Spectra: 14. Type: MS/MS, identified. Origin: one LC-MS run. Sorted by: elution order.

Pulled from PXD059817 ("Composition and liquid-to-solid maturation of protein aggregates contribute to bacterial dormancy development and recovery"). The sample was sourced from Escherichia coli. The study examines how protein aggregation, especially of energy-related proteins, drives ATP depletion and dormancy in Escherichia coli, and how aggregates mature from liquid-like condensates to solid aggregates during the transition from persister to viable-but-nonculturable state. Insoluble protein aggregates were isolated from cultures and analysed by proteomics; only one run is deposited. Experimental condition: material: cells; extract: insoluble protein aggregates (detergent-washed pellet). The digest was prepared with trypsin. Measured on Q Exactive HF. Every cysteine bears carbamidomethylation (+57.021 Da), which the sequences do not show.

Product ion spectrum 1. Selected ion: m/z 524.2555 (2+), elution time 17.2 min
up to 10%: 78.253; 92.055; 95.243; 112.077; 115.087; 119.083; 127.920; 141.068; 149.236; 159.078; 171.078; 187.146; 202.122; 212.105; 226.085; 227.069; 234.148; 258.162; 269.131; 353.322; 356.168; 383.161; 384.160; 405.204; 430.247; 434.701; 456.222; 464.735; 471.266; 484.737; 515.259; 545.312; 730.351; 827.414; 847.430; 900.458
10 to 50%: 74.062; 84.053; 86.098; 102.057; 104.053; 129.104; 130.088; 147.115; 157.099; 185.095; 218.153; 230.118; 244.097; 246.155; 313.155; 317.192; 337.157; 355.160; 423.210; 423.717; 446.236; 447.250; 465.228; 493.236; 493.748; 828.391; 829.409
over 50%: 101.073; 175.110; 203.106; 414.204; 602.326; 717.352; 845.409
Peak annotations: a2 at 175.110 | b2-H2O at 185.095 | b2 at 203.106 | y2 at 246.155 | b3-H2O at 313.155 | y3 at 317.192 | y8-H2O++ at 414.204 | y8++ at 423.210 | y4 at 446.236 | y9-H2O++ at 464.735 | y9-NH3++ at 465.228 | p-H2O++ at 515.259 | y5 at 545.312 | y6 at 602.326 | y7 at 717.352 | y8-H2O at 827.414 | y8-NH3 at 828.391 | y8 at 845.409
Sequence: TTQDGVEAAR
ID confidence: near certain
Formula: C41H70N14O18 | Calculated mass: 1046.4993 Da | Precursor neutral mass: 1046.496 Da

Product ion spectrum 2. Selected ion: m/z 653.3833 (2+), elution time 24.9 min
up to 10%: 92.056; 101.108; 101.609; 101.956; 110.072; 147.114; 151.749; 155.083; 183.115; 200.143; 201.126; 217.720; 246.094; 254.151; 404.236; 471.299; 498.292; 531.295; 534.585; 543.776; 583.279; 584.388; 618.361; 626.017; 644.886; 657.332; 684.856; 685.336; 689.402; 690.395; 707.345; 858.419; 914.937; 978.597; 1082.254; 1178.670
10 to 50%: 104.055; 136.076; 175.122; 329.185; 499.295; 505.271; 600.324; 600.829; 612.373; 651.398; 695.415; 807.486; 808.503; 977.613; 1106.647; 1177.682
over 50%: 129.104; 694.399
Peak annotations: a1 at 101.108 | immonium H at 110.072 | y1 at 175.122 | b2-NH3 at 183.115 | b2 at 200.143 | b3 at 329.185 | a5 at 471.299 | y4 at 498.292 | b5 at 499.295 | b6 at 612.373 | p-NH3++ at 644.886 | y6 at 694.399 | y7 at 807.486 | b8 at 808.503 | y9 at 977.613 | y10 at 1106.647 | y11 at 1177.682
Sequence: KAEGIIPVHSVR
ID confidence: near certain
Formula: C58H100N18O16 | Calculated mass: 1304.7565 Da | Precursor neutral mass: 1304.752 Da

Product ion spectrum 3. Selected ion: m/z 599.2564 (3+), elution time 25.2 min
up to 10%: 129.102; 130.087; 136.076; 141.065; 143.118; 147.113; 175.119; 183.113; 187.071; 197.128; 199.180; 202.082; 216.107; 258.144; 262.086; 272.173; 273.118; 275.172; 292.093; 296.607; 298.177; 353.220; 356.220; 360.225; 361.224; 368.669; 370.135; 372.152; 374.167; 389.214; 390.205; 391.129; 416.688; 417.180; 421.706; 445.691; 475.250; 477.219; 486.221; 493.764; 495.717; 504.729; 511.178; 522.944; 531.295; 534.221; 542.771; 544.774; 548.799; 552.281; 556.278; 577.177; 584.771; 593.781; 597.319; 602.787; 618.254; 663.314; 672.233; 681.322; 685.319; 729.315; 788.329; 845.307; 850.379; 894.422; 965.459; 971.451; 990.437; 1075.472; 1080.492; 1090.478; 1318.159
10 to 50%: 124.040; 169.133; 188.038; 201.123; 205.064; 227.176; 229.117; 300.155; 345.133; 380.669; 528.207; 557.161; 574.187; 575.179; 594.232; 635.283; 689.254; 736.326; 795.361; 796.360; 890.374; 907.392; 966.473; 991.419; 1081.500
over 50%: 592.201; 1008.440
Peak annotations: y1-H2O at 129.102 | y1-NH3 at 130.087 | b2-CH4SO at 141.065 | y1 at 147.113 | internal-PV-CO at 169.133 | internal-VT-H2O at 183.113 | internal-GE at 187.071 | internal-PV at 197.128 | internal-VT at 201.123 | internal-SN at 202.082 | b2 at 205.064 | internal-VTG at 258.144 | b3 at 262.086 | internal-TGN at 273.118 | internal-PVT at 298.177 | y3 at 360.225 | y6++ at 368.669 | internal-TGNT at 374.167 | b4 at 391.129 | y7-H2O++ at 416.688 | y7-NH3++ at 417.180 | y8-NH3++ at 445.691 | y4 at 475.250 | y9-H2O++ at 495.717 | y9++ at 504.729 | b6-CH4SO at 528.207 | b6-H2O at 574.187 | b6-NH3 at 575.179 | b6 at 592.201 | y11-H2O++ at 593.781 | y11++ at 602.787 | y5-NH3 at 618.254 | y5 at 635.283 | b7-NH3 at 672.233 | b7 at 689.254 | y6 at 736.326 | b8 at 788.329 | y15++ at 796.360 | y7 at 850.379 | y8-NH3 at 890.374 | y8 at 907.392 | y9-H2O at 990.437 | y9-NH3 at 991.419 | y9 at 1008.440 | y10-NH3 at 1090.478
Sequence: GM(+15.99)GESNPVTGNTCDNVK
ID confidence: near certain
Formula: C69H114N22O30S2 | Calculated mass: 1794.7513 Da | Precursor neutral mass: 1794.747 Da

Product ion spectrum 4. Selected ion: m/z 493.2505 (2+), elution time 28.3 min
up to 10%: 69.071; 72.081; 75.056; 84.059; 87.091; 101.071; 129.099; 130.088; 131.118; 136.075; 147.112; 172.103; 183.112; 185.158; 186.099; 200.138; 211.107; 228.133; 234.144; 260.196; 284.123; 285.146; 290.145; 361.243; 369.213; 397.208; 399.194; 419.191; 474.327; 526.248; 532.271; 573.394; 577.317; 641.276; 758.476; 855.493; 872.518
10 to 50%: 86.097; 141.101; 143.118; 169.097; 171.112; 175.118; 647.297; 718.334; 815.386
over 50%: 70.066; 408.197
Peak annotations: immonium P at 70.066 | immonium L/I at 86.097 | internal-PA-CO at 141.101 | a2 at 143.118 | internal-PA at 169.097 | b2 at 171.112 | y1 at 175.118 | internal-PAD at 284.123 | y2 at 290.145 | internal-IPAD at 397.208 | y7-H2O++ at 399.194 | y7++ at 408.197 | y3 at 419.191 | internal-PADLE at 526.248 | y4 at 532.271 | internal-PADLED at 641.276 | y5 at 647.297 | y6 at 718.334 | y7 at 815.386
Sequence: GIPADLEDR
ID confidence: near certain
Formula: C41H68N12O16 | Calculated mass: 984.4876 Da | Precursor neutral mass: 984.486 Da

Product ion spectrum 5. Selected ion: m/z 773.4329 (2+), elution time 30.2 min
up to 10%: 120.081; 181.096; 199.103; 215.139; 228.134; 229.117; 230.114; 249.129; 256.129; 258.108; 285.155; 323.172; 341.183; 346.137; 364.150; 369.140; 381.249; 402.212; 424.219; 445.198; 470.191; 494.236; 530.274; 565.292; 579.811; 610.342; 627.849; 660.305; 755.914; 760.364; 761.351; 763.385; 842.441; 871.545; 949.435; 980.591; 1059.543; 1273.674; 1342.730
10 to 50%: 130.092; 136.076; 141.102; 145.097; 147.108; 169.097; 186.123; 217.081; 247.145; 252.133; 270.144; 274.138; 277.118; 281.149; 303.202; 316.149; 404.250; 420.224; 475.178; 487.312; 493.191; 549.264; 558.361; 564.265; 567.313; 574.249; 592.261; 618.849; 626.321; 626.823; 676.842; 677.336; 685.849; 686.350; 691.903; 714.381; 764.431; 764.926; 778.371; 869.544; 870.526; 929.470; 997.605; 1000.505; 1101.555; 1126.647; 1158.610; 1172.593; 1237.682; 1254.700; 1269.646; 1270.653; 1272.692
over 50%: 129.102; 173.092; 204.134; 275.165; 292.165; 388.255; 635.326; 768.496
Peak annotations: y1-H2O at 129.102 | immonium Y at 136.076 | y2-H2O at 186.123 | y2 at 204.134 | b2 at 292.165 | internal-PLAV at 381.249 | y4 at 388.255 | b3-H2O at 402.212 | b3 at 420.224 | b9++ at 530.274 | b4 at 549.264 | y6 at 558.361 | b10++ at 579.811 | y12-H2O++ at 618.849 | y12++ at 627.849 | b5-NH3 at 660.305 | y13++ at 691.903 | b6-H2O at 760.364 | b6-NH3 at 761.351 | p-H2O++ at 764.431 | p-NH3++ at 764.926 | y8 at 768.496 | b6 at 778.371 | y9 at 869.544 | y10 at 997.605 | b9 at 1059.543 | y11 at 1126.647 | b10 at 1158.610 | y12-NH3 at 1237.682 | y12 at 1254.700 | b12 at 1342.730
Sequence: YKQEQTPLAVIAGK
ID confidence: near certain
Formula: C70H116N18O21 | Calculated mass: 1544.8562 Da | Precursor neutral mass: 1544.851 Da

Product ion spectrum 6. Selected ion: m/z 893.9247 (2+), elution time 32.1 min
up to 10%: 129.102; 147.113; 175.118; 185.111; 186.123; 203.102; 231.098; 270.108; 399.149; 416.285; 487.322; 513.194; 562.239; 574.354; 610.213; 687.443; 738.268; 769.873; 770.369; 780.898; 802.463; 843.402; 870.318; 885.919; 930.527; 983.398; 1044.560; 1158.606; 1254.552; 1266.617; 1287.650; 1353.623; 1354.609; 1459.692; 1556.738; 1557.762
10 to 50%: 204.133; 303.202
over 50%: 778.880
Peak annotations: y1-H2O at 129.102 | y1 at 147.113 | y2-H2O at 186.123 | a2 at 203.102 | y2 at 204.133 | b2 at 231.098 | internal-PGD at 270.108 | y3 at 303.202 | internal-EPGD at 399.149 | y4 at 416.285 | y5 at 487.322 | internal-PGDEN at 513.194 | y6 at 574.354 | y7 at 687.443 | y15-H2O++ at 769.873 | y15-NH3++ at 770.369 | y15++ at 778.880 | y8 at 802.463 | y16++ at 843.402 | y9 at 930.527 | y10 at 1044.560 | y11 at 1158.606 | y12 at 1287.650 | y14 at 1459.692 | y15 at 1556.738
Sequence: TEPGDENNQDISALVGK
ID confidence: near certain
Formula: C73H119N21O31 | Calculated mass: 1785.8381 Da | Precursor neutral mass: 1785.835 Da

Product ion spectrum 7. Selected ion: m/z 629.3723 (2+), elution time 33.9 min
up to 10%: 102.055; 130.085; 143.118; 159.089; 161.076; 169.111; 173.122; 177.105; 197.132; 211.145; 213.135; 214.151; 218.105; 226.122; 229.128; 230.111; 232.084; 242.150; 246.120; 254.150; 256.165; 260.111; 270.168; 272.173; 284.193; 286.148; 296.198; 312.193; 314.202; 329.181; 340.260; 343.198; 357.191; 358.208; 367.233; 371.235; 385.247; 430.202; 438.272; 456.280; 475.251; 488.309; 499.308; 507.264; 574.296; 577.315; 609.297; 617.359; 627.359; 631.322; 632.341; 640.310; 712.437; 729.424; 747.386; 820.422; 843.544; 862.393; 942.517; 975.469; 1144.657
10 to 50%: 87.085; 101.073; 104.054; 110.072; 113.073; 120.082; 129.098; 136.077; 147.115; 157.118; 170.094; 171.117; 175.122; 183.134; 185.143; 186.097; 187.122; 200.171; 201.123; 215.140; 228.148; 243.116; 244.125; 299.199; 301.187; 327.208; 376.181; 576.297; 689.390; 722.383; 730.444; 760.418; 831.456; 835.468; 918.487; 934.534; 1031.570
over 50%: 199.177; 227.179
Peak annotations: y1-NH3 at 130.085 | y1 at 147.115 | a2 at 199.177 | b2 at 227.179 | y2-H2O at 244.125 | internal-AAI at 256.165 | b3 at 340.260 | internal-LSAA at 343.198 | y3 at 376.181 | internal-LLSA at 385.247 | y4 at 475.251 | y5 at 576.297 | y6 at 689.390 | y7 at 760.418 | y8 at 831.456 | y9 at 918.487 | y10 at 1031.570 | y11 at 1144.657
Sequence: ILLSAAITVNDK
ID confidence: near certain
Formula: C56H100N14O18 | Calculated mass: 1256.7340 Da | Precursor neutral mass: 1256.730 Da

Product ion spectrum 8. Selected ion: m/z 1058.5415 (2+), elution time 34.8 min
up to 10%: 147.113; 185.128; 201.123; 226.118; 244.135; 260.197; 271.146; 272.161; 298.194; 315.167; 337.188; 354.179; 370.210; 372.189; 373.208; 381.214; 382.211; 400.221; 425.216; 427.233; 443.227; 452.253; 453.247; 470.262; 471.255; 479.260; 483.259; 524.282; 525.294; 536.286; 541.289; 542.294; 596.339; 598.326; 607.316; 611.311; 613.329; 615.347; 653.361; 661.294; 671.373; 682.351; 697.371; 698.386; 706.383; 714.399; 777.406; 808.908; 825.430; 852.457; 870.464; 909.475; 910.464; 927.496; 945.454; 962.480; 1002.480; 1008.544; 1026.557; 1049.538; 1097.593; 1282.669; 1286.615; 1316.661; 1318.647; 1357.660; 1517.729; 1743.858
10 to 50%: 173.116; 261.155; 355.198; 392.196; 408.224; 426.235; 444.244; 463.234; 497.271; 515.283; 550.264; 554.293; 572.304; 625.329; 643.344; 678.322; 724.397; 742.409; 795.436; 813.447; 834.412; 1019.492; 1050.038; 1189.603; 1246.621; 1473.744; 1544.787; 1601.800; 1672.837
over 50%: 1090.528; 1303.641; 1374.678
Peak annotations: y1 at 147.113 | internal-LA at 185.128 | b2 at 201.123 | y2 at 261.155 | b3 at 272.161 | internal-VQS at 315.167 | b4-H2O at 355.198 | internal-GVQS at 372.189 | b4 at 373.208 | y3 at 392.196 | b5-H2O at 426.235 | b5 at 444.244 | y4 at 463.234 | b6-H2O at 497.271 | b6 at 515.283 | y5 at 550.264 | b7-H2O at 554.293 | b7 at 572.304 | a8 at 615.347 | b8-H2O at 625.329 | b8 at 643.344 | y6-NH3 at 661.294 | y6 at 678.322 | b9-H2O at 724.397 | b9 at 742.409 | b10-H2O at 795.436 | b10 at 813.447 | y8 at 834.412 | b11-H2O at 852.457 | b11 at 870.464 | b12-H2O at 909.475 | b12 at 927.496 | y9-NH3 at 945.454 | y9 at 962.480 | b13-H2O at 1008.544 | y10 at 1019.492 | b13 at 1026.557 | p-H2O++ at 1049.538 | p-NH3++ at 1050.038 | y11 at 1090.528 | b14 at 1097.593 | y12 at 1189.603 | y13 at 1246.621 | b16 at 1282.669 | y14-NH3 at 1286.615 | y14 at 1303.641 | y15-NH3 at 1357.660 | y15 at 1374.678 | y16 at 1473.744 | y17 at 1544.787 | y18 at 1601.800 | y19 at 1672.837
Sequence: SLATAAGAVAGGVAGQGVQSAMNK
ID confidence: near certain
Formula: C87H150N28O31S | Calculated mass: 2115.0743 Da | Precursor neutral mass: 2115.068 Da

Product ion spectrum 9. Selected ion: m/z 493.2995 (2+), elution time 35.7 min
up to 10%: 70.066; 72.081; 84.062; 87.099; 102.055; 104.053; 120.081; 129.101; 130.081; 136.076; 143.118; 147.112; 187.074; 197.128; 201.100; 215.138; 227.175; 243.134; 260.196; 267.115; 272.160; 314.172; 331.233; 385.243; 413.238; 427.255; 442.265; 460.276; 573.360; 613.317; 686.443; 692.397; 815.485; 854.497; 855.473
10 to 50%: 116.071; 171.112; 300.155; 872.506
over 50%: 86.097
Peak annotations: immonium L/I at 86.097 | immonium L/I 13C at 87.099 | immonium E at 102.055 | y1-H2O at 129.101 | a2 at 143.118 | y1 at 147.112 | b2 at 171.112 | internal-EL-CO at 215.138 | internal-LL at 227.175 | internal-EL at 243.134 | y2 at 260.196 | a3 at 272.160 | b3 at 300.155 | internal-LEA at 314.172 | y3 at 331.233 | a4 at 385.243 | b4 at 413.238 | internal-LLEA at 427.255 | y4-H2O at 442.265 | y4 at 460.276 | y5 at 573.360 | y6 at 686.443 | y7 at 815.485 | y8-H2O at 854.497 | y8-NH3 at 855.473 | y8 at 872.506
Sequence: LGELLEALK
ID confidence: near certain
Formula: C45H80N10O14 | Calculated mass: 984.5855 Da | Precursor neutral mass: 984.584 Da

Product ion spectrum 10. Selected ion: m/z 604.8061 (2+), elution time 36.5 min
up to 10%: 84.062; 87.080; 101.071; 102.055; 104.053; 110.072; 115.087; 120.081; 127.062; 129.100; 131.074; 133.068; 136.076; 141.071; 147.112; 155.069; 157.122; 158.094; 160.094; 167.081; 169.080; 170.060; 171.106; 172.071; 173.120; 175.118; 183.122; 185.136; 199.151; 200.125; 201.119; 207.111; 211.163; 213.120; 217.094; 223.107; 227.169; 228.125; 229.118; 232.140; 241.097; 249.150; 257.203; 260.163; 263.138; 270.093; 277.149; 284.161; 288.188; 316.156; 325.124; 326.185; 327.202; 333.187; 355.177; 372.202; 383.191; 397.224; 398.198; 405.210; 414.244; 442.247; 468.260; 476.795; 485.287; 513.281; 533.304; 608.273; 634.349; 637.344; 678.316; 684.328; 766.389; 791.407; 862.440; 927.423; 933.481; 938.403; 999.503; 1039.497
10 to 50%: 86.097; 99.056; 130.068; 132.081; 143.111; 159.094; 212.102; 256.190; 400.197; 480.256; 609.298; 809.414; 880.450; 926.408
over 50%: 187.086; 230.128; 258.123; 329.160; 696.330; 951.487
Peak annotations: immonium L/I at 86.097 | immonium E at 102.055 | immonium F at 120.081 | y1-NH3 at 158.094 | immonium W at 159.094 | y1 at 175.118 | a2 at 230.128 | y2 at 232.140 | b2 at 258.123 | b3 at 329.160 | y3 at 333.187 | a4 at 372.202 | b4 at 400.197 | y7++ at 405.210 | internal-WAAL at 442.247 | y4 at 480.256 | a5 at 485.287 | b5 at 513.281 | y5 at 609.298 | y6-H2O at 678.316 | y6 at 696.330 | y7-H2O at 791.407 | y7 at 809.414 | y8-H2O at 862.440 | y8 at 880.450 | y9-H2O at 933.481 | y9 at 951.487
Sequence: AWAALSEFTGR
ID confidence: near certain
Formula: C55H81N15O16 | Calculated mass: 1207.5986 Da | Precursor neutral mass: 1207.598 Da

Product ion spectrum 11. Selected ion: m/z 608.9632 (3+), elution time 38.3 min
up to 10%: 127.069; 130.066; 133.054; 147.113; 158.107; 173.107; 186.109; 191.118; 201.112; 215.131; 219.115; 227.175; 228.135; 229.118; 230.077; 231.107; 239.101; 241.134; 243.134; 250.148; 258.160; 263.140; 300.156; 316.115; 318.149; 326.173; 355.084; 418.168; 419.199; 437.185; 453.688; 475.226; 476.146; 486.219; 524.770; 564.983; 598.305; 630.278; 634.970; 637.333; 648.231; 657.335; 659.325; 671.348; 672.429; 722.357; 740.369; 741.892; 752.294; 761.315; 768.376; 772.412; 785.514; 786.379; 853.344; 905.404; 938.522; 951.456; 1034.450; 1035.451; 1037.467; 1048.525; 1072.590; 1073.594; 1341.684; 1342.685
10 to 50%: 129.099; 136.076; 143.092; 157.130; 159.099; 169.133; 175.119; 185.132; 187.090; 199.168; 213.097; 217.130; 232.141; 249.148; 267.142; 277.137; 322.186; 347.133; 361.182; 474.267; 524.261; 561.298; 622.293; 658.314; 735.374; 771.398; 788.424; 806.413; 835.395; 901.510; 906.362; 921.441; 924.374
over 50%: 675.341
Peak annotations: immonium Y at 136.076 | y1 at 175.119 | y2 at 232.141 | internal-LEG at 300.156 | internal-GEE at 316.115 | y3 at 361.182 | b3 at 437.185 | y4 at 474.267 | internal-CGEE at 476.146 | y5 at 561.298 | y6-H2O at 657.335 | y6-NH3 at 658.314 | y6 at 675.341 | b6 at 752.294 | y7-NH3 at 771.398 | y7 at 788.424 | b7 at 853.344 | y8 at 901.510 | b8-H2O at 906.362 | b8 at 924.374 | b9 at 1037.467 | y10 at 1073.594
Sequence: YICGEETALINSLEGR
ID confidence: near certain
Formula: C77H125N21O28S | Calculated mass: 1823.8724 Da | Precursor neutral mass: 1823.868 Da

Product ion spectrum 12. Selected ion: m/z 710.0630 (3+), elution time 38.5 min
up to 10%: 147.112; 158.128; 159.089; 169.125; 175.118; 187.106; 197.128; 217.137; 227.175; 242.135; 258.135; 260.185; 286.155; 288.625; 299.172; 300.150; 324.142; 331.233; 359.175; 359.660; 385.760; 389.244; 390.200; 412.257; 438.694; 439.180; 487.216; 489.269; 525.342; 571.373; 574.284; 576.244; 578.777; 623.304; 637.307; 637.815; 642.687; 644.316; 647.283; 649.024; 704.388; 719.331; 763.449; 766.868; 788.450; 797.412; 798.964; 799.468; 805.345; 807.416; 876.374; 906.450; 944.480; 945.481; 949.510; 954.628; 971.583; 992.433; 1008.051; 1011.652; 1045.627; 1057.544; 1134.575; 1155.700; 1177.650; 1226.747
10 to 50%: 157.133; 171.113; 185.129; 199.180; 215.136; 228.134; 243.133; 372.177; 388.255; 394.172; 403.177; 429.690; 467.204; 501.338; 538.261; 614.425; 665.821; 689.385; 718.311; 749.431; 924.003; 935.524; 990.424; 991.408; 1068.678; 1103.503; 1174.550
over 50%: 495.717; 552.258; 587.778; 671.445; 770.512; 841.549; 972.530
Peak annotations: y1 at 147.112 | a2 at 157.133 | internal-GL at 171.113 | b2 at 185.129 | internal-IL-CO at 199.180 | internal-IL at 227.175 | internal-GGL at 228.134 | internal-AGGL at 299.172 | y3 at 331.233 | y8++ at 385.760 | y4 at 388.255 | internal-PPDE at 439.180 | y5 at 501.338 | internal-PPDEH at 576.244 | b13-H2O++ at 578.777 | b13++ at 587.778 | y6 at 614.425 | b6 at 623.304 | b14++ at 644.316 | y7 at 671.445 | p-NH3+++ at 704.388 | y8 at 770.512 | y9 at 841.549 | y20++ at 924.003 | y10 at 954.628 | y21++ at 972.530 | y22++ at 1008.051 | y11 at 1011.652 | y12 at 1068.678 | b13 at 1174.550 | y14 at 1226.747
Sequence: IAPPDEHAASAGGLAVGILGALK
ID confidence: near certain
Formula: C95H158N26O29 | Calculated mass: 2127.1688 Da | Precursor neutral mass: 2127.167 Da

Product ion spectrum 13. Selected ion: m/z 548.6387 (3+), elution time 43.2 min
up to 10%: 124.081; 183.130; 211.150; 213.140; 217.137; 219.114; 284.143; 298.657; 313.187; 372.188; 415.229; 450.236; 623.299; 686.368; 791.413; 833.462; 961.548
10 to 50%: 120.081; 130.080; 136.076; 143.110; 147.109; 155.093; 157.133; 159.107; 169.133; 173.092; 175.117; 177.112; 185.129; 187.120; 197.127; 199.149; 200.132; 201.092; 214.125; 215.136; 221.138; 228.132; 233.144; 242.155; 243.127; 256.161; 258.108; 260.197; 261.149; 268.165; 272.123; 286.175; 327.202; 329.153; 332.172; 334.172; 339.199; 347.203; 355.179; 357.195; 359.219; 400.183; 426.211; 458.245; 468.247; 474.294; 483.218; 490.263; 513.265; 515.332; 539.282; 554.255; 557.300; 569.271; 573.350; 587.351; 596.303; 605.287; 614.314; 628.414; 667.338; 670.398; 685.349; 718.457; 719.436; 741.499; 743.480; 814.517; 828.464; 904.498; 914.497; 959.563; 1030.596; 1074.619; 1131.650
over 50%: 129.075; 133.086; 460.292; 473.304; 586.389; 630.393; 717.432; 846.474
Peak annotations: b3 at 258.108 | y2 at 260.197 | internal-ALT-H2O at 268.165 | internal-AEA at 272.123 | internal-ALT at 286.175 | internal-INV at 327.202 | y6++ at 359.219 | a5 at 372.188 | b5 at 400.183 | y7-NH3++ at 415.229 | internal-MINV at 458.245 | y4 at 473.304 | b6 at 513.265 | y5 at 586.389 | b7-H2O at 596.303 | b7 at 614.314 | b8-H2O at 667.338 | b8 at 685.349 | y6 at 717.432 | y7-H2O at 828.464 | y7 at 846.474 | y8 at 959.563 | y9 at 1030.596 | y10 at 1131.650
Sequence: GAEAALTALEMINVLK
ID confidence: near certain
Formula: C72H126N18O23S | Calculated mass: 1642.8964 Da | Precursor neutral mass: 1642.894 Da

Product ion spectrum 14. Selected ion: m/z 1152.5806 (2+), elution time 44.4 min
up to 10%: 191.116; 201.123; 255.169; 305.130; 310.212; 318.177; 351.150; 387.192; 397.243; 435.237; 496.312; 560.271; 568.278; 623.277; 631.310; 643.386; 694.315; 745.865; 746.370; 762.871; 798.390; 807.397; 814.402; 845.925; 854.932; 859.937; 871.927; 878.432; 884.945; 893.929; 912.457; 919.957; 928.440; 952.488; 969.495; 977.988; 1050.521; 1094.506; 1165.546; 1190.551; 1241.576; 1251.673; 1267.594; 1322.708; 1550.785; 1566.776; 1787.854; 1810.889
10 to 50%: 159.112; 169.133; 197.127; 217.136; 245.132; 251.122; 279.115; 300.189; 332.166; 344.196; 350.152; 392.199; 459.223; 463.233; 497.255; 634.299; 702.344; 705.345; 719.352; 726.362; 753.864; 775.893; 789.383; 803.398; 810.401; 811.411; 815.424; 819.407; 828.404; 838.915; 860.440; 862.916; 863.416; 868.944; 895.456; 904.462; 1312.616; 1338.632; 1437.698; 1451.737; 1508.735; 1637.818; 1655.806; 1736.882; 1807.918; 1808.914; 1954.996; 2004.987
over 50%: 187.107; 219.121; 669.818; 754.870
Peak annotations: a2 at 159.112 | b2 at 187.107 | y2-H2O at 201.123 | b3 at 300.189 | internal-VLP at 310.212 | y3-H2O at 332.166 | internal-PVF at 344.196 | internal-AFM at 350.152 | internal-FML at 392.199 | b4 at 397.243 | internal-PVFD at 459.223 | internal-AFML at 463.233 | b5 at 496.312 | internal-PVFDT at 560.271 | y5 at 568.278 | internal-PVFDTA at 631.310 | b6 at 643.386 | b16-H2O++ at 810.401 | b16++ at 819.407 | b17-H2O++ at 859.937 | b17-H2O++ 13C at 860.440 | b17++ at 868.944 | b18-H2O++ at 895.456 | b18++ at 904.462 | b19++ at 977.988 | y20-H2O++ at 1050.521 | y11 at 1190.551 | b12 at 1251.673 | b13 at 1322.708 | b14 at 1451.737 | b15 at 1566.776 | b16 at 1637.818 | b17 at 1736.882 | b18 at 1807.918 | b18 13C at 1808.914 | b19 at 1954.996 | y19 at 2004.987
Sequence: SVLPVFDTAAIHAEDAVAFMLS
ID confidence: near certain
Formula: C105H162N24O32S | Calculated mass: 2303.1508 Da | Precursor neutral mass: 2303.147 Da